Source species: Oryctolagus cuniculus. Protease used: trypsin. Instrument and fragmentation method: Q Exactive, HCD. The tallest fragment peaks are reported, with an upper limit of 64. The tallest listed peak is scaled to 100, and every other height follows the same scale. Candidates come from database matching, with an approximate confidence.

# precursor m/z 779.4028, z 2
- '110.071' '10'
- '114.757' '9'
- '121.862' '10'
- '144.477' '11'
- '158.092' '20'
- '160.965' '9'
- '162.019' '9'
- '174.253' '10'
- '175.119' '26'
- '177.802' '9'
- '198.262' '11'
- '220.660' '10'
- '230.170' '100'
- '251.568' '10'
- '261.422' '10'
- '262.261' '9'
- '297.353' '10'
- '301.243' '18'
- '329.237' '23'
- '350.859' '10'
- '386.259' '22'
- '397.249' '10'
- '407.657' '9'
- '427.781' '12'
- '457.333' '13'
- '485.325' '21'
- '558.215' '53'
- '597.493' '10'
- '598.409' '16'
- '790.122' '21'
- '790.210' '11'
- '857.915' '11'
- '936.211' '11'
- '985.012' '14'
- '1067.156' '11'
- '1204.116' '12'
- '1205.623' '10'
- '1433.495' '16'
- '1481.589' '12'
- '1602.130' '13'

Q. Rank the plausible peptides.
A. [TMT6plex]-VGVLTVSDSC[Methylthio]FR (99%)

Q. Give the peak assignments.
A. y1-NH3 at 158.09 | y1 at 175.12 | cleaved tag at 230.17 | a1 at 301.24 | b1 at 329.24 | b2 at 386.26 | a3 at 457.33 | b3 at 485.33 | y4 at 558.22 | b4 at 598.41

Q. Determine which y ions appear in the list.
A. y1 and y4.

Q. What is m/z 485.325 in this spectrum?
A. m/z 485.325 corresponds to b3, i.e. the first 3 residues (VGV), charge 1+.

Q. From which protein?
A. Gephyrin (GPHN, A0A5F9D9E8), residues 17 to 28.